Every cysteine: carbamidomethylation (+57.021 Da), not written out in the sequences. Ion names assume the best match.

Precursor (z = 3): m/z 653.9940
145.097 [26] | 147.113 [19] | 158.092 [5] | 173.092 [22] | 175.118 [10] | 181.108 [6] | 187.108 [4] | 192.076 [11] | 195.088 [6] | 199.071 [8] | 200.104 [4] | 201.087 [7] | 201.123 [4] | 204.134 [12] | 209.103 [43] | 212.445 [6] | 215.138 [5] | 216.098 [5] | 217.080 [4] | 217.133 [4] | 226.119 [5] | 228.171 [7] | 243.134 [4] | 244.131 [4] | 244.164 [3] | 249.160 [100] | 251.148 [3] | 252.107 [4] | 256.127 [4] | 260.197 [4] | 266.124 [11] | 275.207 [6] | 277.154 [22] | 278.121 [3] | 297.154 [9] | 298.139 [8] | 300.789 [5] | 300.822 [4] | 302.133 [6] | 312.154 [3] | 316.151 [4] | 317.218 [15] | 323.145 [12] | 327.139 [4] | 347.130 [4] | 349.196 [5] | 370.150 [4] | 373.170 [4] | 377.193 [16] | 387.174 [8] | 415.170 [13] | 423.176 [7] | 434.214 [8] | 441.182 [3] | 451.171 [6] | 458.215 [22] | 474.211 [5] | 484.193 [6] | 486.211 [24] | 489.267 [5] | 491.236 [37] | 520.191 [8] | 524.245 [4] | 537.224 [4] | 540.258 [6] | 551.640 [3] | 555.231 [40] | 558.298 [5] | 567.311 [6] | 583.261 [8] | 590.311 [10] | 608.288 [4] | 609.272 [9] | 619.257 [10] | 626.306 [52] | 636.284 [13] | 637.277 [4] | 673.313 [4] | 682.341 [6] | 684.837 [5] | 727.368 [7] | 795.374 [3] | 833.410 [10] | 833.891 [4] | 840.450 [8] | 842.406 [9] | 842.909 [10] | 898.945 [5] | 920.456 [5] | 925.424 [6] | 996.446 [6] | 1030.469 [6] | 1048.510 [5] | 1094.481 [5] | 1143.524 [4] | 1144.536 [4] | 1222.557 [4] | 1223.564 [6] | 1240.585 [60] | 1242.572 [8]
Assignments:
147.113 → y(1) +K
275.207 → y(2) +K
567.311 → y(4) +EY
682.341 → y(5) +D
925.424 → y(7) +NE
996.446 → y(8) +A
1143.524 → y(9) +F
1240.585 → y(10) +P
684.837 → y(11)(2+) +K
842.406 → y(14)(2+) +ESV
898.945 → y(15)(2+) +L
277.154 → b(2) +YL
1222.557 → y(10)-18
1223.564 → y(10)-17
833.410 → y(14)-18(2+)
833.891 → y(14)-17(2+)
249.160 → a(2)
298.139 → ESV-18 internal
316.151 → ESV internal
842.909 → y(14)(2+) M+1
1144.536 → y(9) M+1
Call: YLESVKPFANEDEYKK
Chance of being right: 99%
Formula: C90H134N20O29 | Monoisotopic mass: 1958.9626 Da | Mass error: -1.2 ppm | Matched intensity: 30% | Bonds covered: 11 of 15 | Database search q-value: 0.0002 | From protein: Peroxisomal carnitine O-octanoyltransferase (Crot, P11466) | Residues: 35-50 | Residues the ladder does not order: E3-V5, N10-E11, E13-Y14

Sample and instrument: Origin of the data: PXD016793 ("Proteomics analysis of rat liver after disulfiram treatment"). Species sampled: Rattus norvegicus. Sample conditions: strain: Sprague-Dawley; material: liver; treatment: none (standard diet alone); dose: 0 mg/kg body weight; medium: standard diet; time: 12 weeks. The protease here was trypsin. Which instrument and fragmentation? Q Exactive and HCD.